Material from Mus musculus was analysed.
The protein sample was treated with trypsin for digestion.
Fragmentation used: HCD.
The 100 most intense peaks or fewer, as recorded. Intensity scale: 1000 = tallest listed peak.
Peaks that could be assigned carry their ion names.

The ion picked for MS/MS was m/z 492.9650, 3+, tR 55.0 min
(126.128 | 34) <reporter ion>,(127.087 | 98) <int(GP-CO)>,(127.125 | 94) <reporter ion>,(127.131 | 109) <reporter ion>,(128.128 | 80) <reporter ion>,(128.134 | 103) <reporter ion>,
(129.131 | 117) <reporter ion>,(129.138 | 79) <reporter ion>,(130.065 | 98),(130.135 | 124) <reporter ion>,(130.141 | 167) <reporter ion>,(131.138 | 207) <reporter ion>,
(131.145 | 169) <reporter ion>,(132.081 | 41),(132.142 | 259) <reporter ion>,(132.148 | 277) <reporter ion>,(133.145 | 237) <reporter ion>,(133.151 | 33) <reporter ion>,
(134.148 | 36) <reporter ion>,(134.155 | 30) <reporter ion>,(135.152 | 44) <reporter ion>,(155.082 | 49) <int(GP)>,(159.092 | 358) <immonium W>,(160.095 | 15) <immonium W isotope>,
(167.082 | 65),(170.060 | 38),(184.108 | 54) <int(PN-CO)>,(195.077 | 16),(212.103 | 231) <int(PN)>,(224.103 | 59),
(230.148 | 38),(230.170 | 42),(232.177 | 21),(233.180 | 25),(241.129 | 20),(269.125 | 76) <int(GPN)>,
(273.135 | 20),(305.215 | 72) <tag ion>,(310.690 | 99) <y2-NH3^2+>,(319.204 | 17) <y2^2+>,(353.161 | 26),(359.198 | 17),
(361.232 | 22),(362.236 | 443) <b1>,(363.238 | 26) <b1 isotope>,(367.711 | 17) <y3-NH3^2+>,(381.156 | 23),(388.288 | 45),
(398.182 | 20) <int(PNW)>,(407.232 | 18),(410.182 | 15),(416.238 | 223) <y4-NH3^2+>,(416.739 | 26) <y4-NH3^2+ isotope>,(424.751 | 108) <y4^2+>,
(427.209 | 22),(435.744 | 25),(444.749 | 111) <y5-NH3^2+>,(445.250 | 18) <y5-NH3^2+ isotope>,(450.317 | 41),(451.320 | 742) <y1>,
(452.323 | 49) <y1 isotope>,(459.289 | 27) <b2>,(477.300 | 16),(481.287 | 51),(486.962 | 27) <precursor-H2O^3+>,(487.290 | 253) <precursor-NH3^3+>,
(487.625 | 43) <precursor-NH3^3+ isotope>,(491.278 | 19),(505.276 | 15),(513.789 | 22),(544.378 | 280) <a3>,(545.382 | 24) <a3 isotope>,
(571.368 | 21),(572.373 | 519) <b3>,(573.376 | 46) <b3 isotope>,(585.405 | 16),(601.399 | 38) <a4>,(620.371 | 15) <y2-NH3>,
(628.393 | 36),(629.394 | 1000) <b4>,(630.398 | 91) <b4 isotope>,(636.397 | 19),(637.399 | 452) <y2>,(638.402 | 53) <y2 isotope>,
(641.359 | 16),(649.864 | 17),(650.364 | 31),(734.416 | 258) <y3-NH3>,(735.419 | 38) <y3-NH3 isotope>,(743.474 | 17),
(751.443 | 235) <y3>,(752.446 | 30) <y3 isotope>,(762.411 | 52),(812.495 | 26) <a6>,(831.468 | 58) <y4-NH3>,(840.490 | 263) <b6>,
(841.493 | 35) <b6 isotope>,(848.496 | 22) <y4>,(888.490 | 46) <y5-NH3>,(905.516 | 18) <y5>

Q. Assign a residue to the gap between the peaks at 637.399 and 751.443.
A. The two peaks differ by 114.044; this matches asparagine (N), residue mass 114.043.

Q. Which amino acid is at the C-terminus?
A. Lysine [K].

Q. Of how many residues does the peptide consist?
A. Its length is 8 residues.

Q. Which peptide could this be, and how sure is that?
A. (tmtpro)-GPLGPNWK(tmtpro)
Est. probability: 0.99